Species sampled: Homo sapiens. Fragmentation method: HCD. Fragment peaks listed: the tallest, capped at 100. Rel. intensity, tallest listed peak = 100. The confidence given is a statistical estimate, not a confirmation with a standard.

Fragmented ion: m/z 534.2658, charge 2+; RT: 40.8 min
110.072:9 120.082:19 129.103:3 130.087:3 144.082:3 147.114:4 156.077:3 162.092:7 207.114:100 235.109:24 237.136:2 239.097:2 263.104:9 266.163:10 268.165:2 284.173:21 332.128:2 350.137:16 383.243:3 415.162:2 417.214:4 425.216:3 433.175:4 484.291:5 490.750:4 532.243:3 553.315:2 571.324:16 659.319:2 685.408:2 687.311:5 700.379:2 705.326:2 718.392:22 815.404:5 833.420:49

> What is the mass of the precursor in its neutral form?
(m/z − 1.00728) × 2 = 1066.517 Da.

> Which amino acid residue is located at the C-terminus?
That is lysine (K).

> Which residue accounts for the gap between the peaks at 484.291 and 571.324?
Peak-to-peak difference 87.033; matches serine (S), residue mass 87.032.

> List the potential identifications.
SFN[Deamidated]FSTVHK
Probability correct: 99%

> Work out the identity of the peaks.
110.07 -> H immonium, 120.08 -> F immonium, 129.10 -> y1-H2O, 130.09 -> y1-NH3, 147.11 -> y1, 207.11 -> a2, 235.11 -> b2, 237.14 -> internal-VH, 263.10 -> internal-FN[Deamidated], 266.16 -> y2-H2O, 284.17 -> y2, 332.13 -> b3-H2O, 350.14 -> b3, 383.24 -> y3, 417.21 -> y7²⁺, 425.22 -> internal-STVH, 484.29 -> y4, 490.75 -> y8²⁺, 553.32 -> y5-H2O, 571.32 -> y5, 700.38 -> y6-H2O, 718.39 -> y6, 815.40 -> y7-H2O, 833.42 -> y7